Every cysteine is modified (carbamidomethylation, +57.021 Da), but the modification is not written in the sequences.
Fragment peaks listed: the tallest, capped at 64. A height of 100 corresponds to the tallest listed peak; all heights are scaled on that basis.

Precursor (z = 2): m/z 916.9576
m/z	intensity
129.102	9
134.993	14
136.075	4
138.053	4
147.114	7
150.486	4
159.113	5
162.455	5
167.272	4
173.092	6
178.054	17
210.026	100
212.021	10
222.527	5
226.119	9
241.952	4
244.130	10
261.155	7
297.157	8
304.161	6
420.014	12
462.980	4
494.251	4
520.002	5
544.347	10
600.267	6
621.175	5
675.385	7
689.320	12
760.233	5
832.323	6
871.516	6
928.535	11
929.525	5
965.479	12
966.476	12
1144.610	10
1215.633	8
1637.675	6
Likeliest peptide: AATASSEASEGPVMGLINK (99%)
Modifications: none
Elemental formula: C76H129N21O29S
Monoisotopic mass: 1831.8986 Da
Mass error: +1.1 ppm
Matched intensity: 31%
Bonds covered: 9 of 18
Neutral mass: 1831.901 Da
Residues whose order the peaks leave open: A1-T3, A4-E7, S9-E10, P12-V13, G15-I17
Fragment assignments:
129.102	y1-H2O
147.114	y1
226.119	b3-H2O
244.130	b3
261.155	y2
297.157	b4-H2O
544.347	y5
600.267	b7-H2O
675.385	y6
689.320	b8
871.516	y8
928.535	y9
1144.610	y11
1215.633	y12

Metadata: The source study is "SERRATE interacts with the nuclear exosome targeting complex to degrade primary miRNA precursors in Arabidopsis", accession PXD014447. Sample origin: Arabidopsis thaliana. Flowers ground in liquid nitrogen, lysed, anti-GFP or anti-FLAG magnetic microbead IP (μMACS), elution, trypsin digestion; nanoLC-MS/MS on EASY-nanoLC-1000 with Q Exactive Plus; Mascot/Proline, spectral counting. The digestion used trypsin.